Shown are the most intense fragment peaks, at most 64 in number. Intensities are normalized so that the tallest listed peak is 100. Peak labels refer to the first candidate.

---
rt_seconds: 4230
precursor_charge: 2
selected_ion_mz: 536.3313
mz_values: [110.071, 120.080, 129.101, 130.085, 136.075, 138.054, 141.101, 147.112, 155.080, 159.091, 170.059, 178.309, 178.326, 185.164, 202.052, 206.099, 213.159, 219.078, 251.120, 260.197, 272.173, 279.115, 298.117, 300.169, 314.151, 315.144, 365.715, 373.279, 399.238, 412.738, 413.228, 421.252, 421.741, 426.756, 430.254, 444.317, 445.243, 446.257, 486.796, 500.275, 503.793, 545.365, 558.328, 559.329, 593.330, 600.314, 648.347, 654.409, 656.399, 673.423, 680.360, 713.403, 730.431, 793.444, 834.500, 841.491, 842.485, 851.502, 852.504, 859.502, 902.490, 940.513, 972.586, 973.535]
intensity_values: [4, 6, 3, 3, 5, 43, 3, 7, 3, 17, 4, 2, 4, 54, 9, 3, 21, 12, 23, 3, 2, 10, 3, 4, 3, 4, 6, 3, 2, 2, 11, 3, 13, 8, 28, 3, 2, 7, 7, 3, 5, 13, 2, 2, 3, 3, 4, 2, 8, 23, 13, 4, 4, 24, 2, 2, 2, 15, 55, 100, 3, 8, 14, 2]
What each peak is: [(147.112, "y1"), (260.197, "y2"), (373.279, "y3"), (444.317, "y4"), (545.365, "y5"), (673.423, "y6"), (859.502, "y7"), (430.254, "y7^2"), (972.586, "y8"), (486.796, "y8^2"), (213.159, "b2"), (399.238, "b3"), (129.101, "y1-18"), (130.085, "y1-17"), (656.399, "y6-17"), (841.491, "y7-18"), (421.252, "y7-18^2"), (421.741, "y7-17^2"), (185.164, "a2"), (272.173, "internal LW-28"), (300.169, "internal LW"), (315.144, "internal WQ"), (159.091, "imm. W")]
Possible sequences:
- VLWQTALLK, probability 0.99
Molecular formula: C52H86N12O12
Theoretical neutral mass: 1070.6488 Da
Precursor error: -0.7 ppm
Matched intensity: 51%
Precursor neutral mass: 1070.648 Da
Specificity: one end was not made by the enzyme
Order not fixed by the main ion series: none

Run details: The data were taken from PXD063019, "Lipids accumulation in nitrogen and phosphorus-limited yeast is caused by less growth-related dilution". Species listed for the study: Yarrowia lipolytica and Rhodotorula toruloides. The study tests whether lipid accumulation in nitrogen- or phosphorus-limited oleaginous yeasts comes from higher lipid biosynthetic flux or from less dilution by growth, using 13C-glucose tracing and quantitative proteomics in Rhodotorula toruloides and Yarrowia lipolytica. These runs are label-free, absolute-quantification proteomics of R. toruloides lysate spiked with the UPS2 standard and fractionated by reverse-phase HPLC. The sample: strain: IFO0880; material: cells; method: label-free data-dependent acquisition, Orbitrap Fusion Lumos. The sample was digested using trypsin. For these spectra the fragmentation method was HCD.